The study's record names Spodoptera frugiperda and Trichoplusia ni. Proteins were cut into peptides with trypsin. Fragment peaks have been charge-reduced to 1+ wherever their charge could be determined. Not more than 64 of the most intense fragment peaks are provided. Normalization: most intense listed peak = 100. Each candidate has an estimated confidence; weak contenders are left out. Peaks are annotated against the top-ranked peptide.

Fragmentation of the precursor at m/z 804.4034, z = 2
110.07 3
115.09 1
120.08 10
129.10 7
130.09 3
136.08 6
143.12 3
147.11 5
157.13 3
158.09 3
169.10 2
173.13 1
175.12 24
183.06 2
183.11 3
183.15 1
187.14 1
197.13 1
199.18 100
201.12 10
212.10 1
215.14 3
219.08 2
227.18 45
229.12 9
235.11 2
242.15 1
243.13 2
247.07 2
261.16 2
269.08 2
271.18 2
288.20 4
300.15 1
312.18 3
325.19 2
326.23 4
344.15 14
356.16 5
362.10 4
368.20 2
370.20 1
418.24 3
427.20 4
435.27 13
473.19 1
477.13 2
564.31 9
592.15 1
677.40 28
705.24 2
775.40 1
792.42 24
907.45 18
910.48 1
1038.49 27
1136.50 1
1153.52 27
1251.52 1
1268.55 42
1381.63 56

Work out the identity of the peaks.
m/z 120.08: imm(F)
m/z 158.09: y1-NH3
m/z 175.12: y1
m/z 199.18: a2
m/z 201.12: internal LD-CO
m/z 215.14: internal IE-CO
m/z 219.08: internal DM-CO
m/z 227.18: b2
m/z 229.12: internal LD
m/z 243.13: internal IE
m/z 247.07: internal DM
m/z 261.16: internal FL
m/z 271.18: y2-NH3
m/z 288.20: y2
m/z 344.15: internal LDD
m/z 362.10: internal DDM
m/z 418.24: y3-NH3
m/z 435.27: y3
m/z 473.19: internal DDIE
m/z 477.13: internal DDMD
m/z 564.31: y4
m/z 677.40: y5
m/z 775.40: y6-NH3
m/z 792.42: y6
m/z 907.45: y7
m/z 1038.49: y8
m/z 1136.50: y9-NH3
m/z 1153.52: y9
m/z 1251.52: y10-NH3
m/z 1268.55: y10
m/z 1381.63: y11

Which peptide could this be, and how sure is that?
LILDDMDDIEFLR (confidence 99%)

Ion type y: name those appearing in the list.
y1, y2, y3, y4, y5, y6, y7, y8, y9, y10 and y11.

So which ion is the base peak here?
The ion a2 accounts for m/z 199.18: the first 2 residues (LI), charge 1+, minus CO.

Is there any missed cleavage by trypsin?
The peptide contains none.

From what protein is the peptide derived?
Trehalase (LOC118280632, A0A9R0ERY3, Spodoptera frugiperda), residues 233 to 245 (other genes whose proteins hold it: 2).